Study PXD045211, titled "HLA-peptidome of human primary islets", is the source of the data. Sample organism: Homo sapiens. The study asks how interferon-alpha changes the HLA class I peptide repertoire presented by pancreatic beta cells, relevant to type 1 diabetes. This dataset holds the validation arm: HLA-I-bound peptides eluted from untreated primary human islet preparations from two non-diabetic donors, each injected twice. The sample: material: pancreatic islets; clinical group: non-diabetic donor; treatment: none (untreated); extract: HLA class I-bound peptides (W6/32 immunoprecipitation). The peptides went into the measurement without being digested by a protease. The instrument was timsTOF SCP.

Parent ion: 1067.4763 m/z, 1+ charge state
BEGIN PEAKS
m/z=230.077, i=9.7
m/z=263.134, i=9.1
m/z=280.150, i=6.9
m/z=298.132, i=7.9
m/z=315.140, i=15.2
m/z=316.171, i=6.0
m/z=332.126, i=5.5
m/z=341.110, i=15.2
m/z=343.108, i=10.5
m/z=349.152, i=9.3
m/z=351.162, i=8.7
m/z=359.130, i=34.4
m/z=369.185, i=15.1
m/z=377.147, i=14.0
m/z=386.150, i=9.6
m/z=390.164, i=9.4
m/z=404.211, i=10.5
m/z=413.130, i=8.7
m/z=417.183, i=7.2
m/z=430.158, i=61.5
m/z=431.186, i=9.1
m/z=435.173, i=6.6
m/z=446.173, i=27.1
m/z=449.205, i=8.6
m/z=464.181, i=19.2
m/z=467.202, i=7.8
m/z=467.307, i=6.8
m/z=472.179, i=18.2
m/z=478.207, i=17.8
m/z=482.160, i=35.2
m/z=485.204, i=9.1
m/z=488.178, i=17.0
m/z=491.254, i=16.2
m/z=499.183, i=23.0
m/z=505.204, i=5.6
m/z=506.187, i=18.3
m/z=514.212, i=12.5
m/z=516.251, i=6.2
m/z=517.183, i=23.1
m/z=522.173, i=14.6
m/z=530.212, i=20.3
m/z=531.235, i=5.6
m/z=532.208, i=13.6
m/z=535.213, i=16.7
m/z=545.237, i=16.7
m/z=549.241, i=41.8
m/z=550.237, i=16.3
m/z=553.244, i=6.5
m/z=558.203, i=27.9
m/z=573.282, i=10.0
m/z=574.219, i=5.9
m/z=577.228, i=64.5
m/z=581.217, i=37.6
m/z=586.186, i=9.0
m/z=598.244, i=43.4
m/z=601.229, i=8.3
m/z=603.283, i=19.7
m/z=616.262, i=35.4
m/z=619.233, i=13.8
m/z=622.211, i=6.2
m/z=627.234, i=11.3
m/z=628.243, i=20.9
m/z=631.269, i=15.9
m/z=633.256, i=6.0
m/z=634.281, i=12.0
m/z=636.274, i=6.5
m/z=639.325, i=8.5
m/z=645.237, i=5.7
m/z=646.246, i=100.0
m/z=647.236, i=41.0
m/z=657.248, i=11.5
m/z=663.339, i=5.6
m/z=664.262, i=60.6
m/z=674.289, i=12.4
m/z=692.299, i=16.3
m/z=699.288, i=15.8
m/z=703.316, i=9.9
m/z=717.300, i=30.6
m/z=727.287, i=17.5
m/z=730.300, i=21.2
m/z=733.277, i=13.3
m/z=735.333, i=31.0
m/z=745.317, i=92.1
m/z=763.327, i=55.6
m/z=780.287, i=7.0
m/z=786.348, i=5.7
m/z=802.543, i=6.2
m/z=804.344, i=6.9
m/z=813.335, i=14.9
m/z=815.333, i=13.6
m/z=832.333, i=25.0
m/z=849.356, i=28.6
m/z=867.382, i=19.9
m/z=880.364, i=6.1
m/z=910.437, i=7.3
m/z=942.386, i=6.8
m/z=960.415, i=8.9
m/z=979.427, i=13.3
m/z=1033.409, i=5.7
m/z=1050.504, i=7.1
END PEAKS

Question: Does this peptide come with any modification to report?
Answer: Nope.

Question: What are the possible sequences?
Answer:
  AENDFSVSQA | 99%

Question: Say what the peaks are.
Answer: b3 = 315.140; NDF internal = 377.147; y4 = 404.211; b4 = 430.158; DFSV internal = 449.205; NDFS internal = 464.181; y5 = 491.254; ENDF internal = 506.187; b5 = 577.228; a6 = 636.274; b6-H2O = 646.246; b6-NH3 = 647.236; b6 = 664.262; y7-H2O = 735.333; b7-H2O = 745.317; b7 = 763.327; b8-H2O = 832.333; y8-H2O = 849.356; y8 = 867.382; b9-H2O = 960.415; y9-NH3 = 979.427

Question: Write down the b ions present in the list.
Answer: b3, b4, b5, b6 and b7.

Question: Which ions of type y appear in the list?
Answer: y4, y5 and y8.